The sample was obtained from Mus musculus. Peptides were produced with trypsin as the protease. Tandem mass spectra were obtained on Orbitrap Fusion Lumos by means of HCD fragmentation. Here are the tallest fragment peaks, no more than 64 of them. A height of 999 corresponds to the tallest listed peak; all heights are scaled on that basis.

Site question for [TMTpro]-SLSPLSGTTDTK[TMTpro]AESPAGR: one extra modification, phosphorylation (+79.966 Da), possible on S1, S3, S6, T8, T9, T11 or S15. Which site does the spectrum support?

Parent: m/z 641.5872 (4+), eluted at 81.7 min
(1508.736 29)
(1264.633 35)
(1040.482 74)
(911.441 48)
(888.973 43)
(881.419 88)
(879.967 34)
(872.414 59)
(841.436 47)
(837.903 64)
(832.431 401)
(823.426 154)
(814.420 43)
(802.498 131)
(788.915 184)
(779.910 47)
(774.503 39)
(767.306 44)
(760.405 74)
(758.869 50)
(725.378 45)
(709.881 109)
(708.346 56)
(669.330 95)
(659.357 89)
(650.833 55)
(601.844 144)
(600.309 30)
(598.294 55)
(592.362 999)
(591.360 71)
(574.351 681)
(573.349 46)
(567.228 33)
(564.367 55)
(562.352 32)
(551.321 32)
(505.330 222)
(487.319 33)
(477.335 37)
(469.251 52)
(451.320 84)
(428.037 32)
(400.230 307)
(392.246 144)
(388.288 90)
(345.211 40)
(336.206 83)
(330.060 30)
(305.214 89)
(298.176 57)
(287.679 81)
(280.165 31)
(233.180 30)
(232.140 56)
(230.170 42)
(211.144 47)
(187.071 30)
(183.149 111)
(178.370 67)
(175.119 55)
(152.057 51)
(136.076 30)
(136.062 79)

y5 at 567.228, y8 2+ at 600.309 and y7 at 767.306: consistent with S15, not with T11. The evidence from y9 2+ at 650.833, y10 2+ at 708.346 and y7 at 767.306 fits S15 and not T9. S15 accounts for y9 2+ at 650.833, y10 2+ at 708.346 and y11 2+ at 758.869, which T8 cannot do. [TMTpro]-SLSPLSGTTDTK[TMTpro]AES[Phospho]PAGR, with S15 as the site.

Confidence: 0.99
Fragment matches: y1 175.119 | y2 232.140 | y4 400.230 | y5 567.228 | y7 767.306 | y8 2+ 600.309 | y9 2+ 650.833 | y10 2+ 708.346 | y11 2+ 758.869 | y13 2+ 837.903 | y14 2+ 881.419 | b1 392.246 | b2 505.330 | b3 592.362 | b5 802.498 | y5-H3PO4 469.251 | y6-H3PO4 598.294 | y7-H3PO4 669.330 | y8-H3PO4 2+ 551.321 | y9-H3PO4 2+ 601.844 | y10-H3PO4 2+ 659.357 | y11-H3PO4 2+ 709.881 | y12-H3PO4 2+ 760.405 | y13-H3PO4 2+ 788.915 | y14-H3PO4 2+ 832.431 | y14-H2O 2+ 872.414 | y15-H3PO4 2+ 888.973 | b2-H2O 487.319 | b3-H2O 574.351 | a2 477.335 | a3 564.367 | a5 774.503 | int. PL-CO 183.149 | int. PL 211.144 | int. LSP-H2O 280.165 | int. LSP 298.176 | whole tag 305.214